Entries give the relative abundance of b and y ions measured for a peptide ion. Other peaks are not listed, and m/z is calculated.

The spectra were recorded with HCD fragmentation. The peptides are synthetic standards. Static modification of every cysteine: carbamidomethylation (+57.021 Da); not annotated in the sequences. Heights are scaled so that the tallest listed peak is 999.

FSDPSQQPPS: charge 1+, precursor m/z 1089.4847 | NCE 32
203.1026 = 430 "y2"
300.1554 = 999 "y3"
350.1347 = 60 "b3"
447.1874 = 50 "b4"
534.2195 = 30 "b5"
662.2780 = 110 "b6"
740.3574 = 30 "y7"
790.3366 = 260 "b7"
887.3893 = 20 "b8"

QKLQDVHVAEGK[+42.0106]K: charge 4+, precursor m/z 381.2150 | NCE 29
147.1128 = 310 "y1"
187.6235 = 50 "y3++"
257.1608 = 50 "b2"
287.6634 = 20 "y5++"
317.2183 = 200 "y2"
337.1976 = 20 "y6++"
370.2449 = 190 "b3"
374.2398 = 669 "y3"
405.7271 = 470 "y7++"
425.2325 = 20 "b7++"
455.2613 = 220 "y8++"
465.2648 = 20 "y12+++"
503.2824 = 360 "y4"
512.7747 = 220 "y9++"
574.3195 = 999 "y5"
576.8040 = 80 "y10++"
633.3461 = 150 "y11++"
673.3879 = 549 "y6"
810.4468 = 160 "y7"
1024.5422 = 40 "y9"

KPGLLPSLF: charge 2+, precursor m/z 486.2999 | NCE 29
166.0863 = 999 "y1"
226.1550 = 20 "b2"
279.1703 = 150 "y2"
347.2183 = 30 "b7++"
396.2605 = 80 "b4"
403.7604 = 40 "b8++"
463.2551 = 120 "y4"
509.3446 = 190 "b5"
576.3392 = 50 "y5"
606.3973 = 20 "b6"
693.4294 = 380 "b7"
806.5134 = 769 "b8"

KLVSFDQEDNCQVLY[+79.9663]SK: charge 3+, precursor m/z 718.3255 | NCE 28
147.1128 = 100 "y1"
234.1448 = 290 "y2"
242.1863 = 60 "b2"
341.2547 = 300 "b3"
428.2867 = 60 "b4"
477.1745 = 609 "y3"
489.2117 = 120 "y7++"
546.2332 = 30 "y8++"
575.3552 = 150 "b5"
588.7802 = 60 "b10++"
590.2585 = 999 "y4"
668.7955 = 220 "b11++"
689.3270 = 709 "y5"
732.8248 = 60 "b12++"
817.3856 = 80 "y6"
818.4407 = 180 "b7"
947.4833 = 140 "b8"
977.4162 = 90 "y7"
1062.5103 = 180 "b9"
1091.4591 = 60 "y8"
1176.5531 = 160 "b10"
1206.4861 = 80 "y9"
1336.5837 = 50 "b11"
1464.6423 = 20 "b12"

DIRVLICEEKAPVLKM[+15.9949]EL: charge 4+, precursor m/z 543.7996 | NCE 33
132.1019 = 380 "y1"
229.1183 = 130 "b2"
242.6475 = 20 "b4++"
299.1896 = 80 "b5++"
325.1831 = 60 "y5++"
355.7316 = 30 "b6++"
385.2194 = 170 "b3"
408.1799 = 220 "y3"
423.2437 = 70 "y7++"
484.2878 = 410 "b4"
488.2475 = 30 "y12+++"
522.8098 = 20 "y9++"
525.9422 = 10 "y13+++"
536.2748 = 320 "y4"
564.7896 = 10 "b9++"
587.3311 = 40 "y10++"
597.3719 = 999 "b5"
628.8370 = 60 "b10++"
638.0180 = 20 "b16+++"
648.6934 = 30 "y16+++"
649.3589 = 360 "y5"
651.8523 = 50 "y11++"
664.3556 = 599 "b11++"
681.0322 = 100 "b17+++"
686.3881 = 20 "y17+++"
710.4559 = 350 "b6"
712.8820 = 60 "b12++"
731.8677 = 170 "y12++"
748.4274 = 90 "y6"
762.4161 = 90 "b13++"
788.4097 = 20 "y13++"
818.9582 = 50 "b14++"
845.4801 = 100 "y7"
870.4866 = 100 "b7"
883.0057 = 50 "b15++"
916.5172 = 30 "y8"
972.5365 = 10 "y16++"
999.5292 = 50 "b8"
1128.5718 = 70 "b9"